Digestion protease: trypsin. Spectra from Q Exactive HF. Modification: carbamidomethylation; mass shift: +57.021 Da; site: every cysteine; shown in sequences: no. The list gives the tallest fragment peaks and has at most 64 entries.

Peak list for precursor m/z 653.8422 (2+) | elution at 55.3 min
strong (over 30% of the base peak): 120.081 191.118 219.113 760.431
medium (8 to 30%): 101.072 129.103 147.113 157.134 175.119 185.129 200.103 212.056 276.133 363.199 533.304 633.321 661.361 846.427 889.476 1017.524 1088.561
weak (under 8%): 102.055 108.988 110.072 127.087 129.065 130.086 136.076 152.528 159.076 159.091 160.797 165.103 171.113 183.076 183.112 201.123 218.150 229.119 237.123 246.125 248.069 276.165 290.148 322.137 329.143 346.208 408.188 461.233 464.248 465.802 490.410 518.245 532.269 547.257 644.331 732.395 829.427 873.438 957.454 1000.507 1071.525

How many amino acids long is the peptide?
A total of 12 residues.

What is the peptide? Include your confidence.
FAAQEVQGISTR [very strong]

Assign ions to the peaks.
  175.119 y1
  276.165 y2
  363.199 y3
  533.304 y5
  661.361 y6
  760.431 y7
  889.476 y8
  1017.524 y9
  1088.561 y10
  219.113 b2
  290.148 b3
  547.257 b5
  644.331 y6-NH3
  1000.507 y9-NH3
  1071.525 y10-NH3
  191.118 a2
  171.113 int. GI
  183.112 int. IS-H2O
  200.103 int. AQ
  201.123 int. IS
  229.119 int. EV
  329.143 int. AQE
  101.072 imm Q
  102.055 imm E
  120.081 imm F

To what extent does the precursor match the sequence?
The theoretical m/z is 653.8411, which gives an error of +1.6 ppm.

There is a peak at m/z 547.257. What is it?
m/z 547.257, ion b5, the first 5 residues (FAAQE), charge 1+.

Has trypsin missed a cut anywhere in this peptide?
Count: 0.

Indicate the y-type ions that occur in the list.
y1, y2, y3, y5, y6, y7, y8, y9 and y10.